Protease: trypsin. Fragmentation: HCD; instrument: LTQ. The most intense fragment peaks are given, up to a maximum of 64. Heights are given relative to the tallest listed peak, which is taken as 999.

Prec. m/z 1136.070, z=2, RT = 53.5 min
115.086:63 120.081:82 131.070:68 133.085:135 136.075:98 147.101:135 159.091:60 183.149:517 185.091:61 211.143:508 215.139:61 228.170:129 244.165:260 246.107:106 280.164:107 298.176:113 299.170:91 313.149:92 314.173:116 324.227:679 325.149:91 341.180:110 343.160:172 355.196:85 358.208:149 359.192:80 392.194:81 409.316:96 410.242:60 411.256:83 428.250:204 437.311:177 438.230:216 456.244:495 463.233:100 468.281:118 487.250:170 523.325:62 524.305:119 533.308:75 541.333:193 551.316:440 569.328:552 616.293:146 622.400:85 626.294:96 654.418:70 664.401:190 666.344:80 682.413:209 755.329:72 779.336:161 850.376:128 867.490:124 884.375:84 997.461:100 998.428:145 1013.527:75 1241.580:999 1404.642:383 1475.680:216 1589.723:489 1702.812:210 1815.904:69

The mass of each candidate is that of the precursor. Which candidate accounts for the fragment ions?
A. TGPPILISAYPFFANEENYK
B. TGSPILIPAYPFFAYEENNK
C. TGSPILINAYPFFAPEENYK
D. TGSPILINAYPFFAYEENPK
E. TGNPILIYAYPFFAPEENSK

Answer: D
b and y ion matches: 0 for A, 9 for B, 14 for C, 17 for D and 0 for E.

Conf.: 99%
Peak annotations:
244.17 → y2
358.21 → y3
487.25 → y4
616.29 → y5
997.46 → y8
1241.58 → y10
1404.64 → y11
1475.68 → y12
1589.72 → y13
1702.81 → y14
1815.90 → y15
246.11 → b3
343.16 → b4
456.24 → b5
569.33 → b6
682.41 → b7
867.49 → b9
341.18 → y3-NH3
325.15 → b4-H2O
438.23 → b5-H2O
551.32 → b6-H2O
664.40 → b7-H2O
428.25 → a5
541.33 → a6
654.42 → a7
183.15 → int. PI-CO
185.09 → int. SP
211.14 → int. PI
280.16 → int. SPI-H2O
298.18 → int. SPI
299.17 → int. INA
324.23 → int. PIL
355.20 → int. GSPI
392.19 → int. PFF
411.26 → int. SPIL
437.31 → int. PILI
463.23 → int. PFFA
626.29 → int. PFFAY
120.08 → F immonium
136.08 → Y immonium